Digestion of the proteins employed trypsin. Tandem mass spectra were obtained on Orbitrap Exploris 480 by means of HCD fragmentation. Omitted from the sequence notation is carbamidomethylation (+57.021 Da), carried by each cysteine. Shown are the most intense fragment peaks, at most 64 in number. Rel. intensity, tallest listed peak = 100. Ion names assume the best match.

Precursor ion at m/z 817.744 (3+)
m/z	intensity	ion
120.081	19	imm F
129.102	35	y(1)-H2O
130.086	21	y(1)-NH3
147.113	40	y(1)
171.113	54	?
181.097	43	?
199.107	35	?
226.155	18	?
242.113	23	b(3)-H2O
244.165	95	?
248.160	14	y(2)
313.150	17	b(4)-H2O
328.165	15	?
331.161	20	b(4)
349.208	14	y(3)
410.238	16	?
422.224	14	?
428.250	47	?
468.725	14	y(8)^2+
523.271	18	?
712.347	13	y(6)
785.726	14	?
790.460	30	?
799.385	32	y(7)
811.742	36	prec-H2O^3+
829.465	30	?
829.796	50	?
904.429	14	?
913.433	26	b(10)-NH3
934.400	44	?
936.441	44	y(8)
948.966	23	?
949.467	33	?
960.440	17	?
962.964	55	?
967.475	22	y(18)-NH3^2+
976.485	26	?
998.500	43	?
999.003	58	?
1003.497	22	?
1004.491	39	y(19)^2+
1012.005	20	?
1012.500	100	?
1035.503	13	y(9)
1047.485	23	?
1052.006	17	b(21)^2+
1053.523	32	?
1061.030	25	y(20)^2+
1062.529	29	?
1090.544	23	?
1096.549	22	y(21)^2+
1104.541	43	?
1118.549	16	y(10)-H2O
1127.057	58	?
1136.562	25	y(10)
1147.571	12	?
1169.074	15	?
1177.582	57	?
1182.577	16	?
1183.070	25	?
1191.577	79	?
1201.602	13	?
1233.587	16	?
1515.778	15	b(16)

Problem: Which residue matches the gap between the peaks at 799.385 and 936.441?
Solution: The distance between the peaks is 137.056, which fits the residue mass of histidine (H), 137.059.

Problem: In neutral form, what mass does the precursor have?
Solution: Subtract 1.00728 from the m/z and multiply the result by 3: 2450.210 Da.

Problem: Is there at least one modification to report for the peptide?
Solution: None.

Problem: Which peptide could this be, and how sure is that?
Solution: GTTAIGSARDTVANTVHSTFDTTK
Match probability: 99%

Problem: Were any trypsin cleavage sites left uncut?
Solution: Yes; the enzyme missed 1, after R9.